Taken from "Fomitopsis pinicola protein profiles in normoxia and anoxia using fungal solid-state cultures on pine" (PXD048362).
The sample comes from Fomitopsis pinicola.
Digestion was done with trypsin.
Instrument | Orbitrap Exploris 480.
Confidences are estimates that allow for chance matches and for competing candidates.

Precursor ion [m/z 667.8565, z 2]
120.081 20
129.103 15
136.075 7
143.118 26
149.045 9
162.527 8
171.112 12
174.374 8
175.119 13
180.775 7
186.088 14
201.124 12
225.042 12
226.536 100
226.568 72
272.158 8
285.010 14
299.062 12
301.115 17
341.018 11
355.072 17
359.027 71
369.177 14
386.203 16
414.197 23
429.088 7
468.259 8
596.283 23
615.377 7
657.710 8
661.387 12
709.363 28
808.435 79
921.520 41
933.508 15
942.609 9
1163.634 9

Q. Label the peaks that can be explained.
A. 175.119 is y1; 596.283 is y5; 709.363 is y6; 808.435 is y7; 921.520 is y8; 186.088 is b3; 301.115 is b4; 414.197 is b5; 386.203 is a5; 136.075 is imm(Y)

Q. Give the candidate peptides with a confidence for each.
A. GGADLIVLYNSGR [very high, 99%]